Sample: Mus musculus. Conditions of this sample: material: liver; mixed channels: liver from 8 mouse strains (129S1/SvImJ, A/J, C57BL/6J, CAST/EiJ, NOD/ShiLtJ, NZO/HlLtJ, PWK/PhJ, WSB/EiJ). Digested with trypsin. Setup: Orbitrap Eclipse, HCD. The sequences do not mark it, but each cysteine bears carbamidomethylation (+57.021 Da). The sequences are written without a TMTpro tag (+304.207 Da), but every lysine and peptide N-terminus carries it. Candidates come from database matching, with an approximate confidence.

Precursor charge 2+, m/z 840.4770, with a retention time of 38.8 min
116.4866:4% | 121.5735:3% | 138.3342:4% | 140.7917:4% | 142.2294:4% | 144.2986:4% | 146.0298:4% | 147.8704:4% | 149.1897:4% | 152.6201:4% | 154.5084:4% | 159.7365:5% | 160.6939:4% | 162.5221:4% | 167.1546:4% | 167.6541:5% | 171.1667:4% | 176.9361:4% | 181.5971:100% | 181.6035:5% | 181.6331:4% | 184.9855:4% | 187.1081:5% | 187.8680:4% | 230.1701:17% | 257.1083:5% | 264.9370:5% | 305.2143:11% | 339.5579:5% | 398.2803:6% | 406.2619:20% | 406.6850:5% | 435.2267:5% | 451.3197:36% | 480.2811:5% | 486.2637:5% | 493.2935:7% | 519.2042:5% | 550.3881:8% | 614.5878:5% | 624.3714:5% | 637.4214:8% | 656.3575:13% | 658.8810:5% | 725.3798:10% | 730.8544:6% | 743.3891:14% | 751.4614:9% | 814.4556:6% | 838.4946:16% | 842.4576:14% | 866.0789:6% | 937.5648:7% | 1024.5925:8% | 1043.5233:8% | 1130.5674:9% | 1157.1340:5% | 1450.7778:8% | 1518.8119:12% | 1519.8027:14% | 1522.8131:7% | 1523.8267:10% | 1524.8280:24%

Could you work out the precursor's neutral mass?
The calculation (m/z − 1.00728) × 2 returns 1678.939 Da.

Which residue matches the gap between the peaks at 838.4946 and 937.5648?
The residue matching the gap of 99.0702 is valine (V), residue mass 99.0684.

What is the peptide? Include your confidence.
TSYSVSNSVK, very high

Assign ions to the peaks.
305.2143 → whole tag
406.2619 → b1
451.3197 → y1
493.2935 → b2
550.3881 → y2
637.4214 → y3
656.3575 → b3
725.3798 → b4-H2O
743.3891 → b4
751.4614 → y4
814.4556 → a5
838.4946 → y5
842.4576 → b5
937.5648 → y6
1024.5925 → y7
1043.5233 → b7
1130.5674 → b8

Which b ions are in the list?
b1, b2, b3, b4, b5, b7 and b8.

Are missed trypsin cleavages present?
None present.

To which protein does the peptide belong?
Cathepsin B (Ctsb, P10605), residues 228 to 237.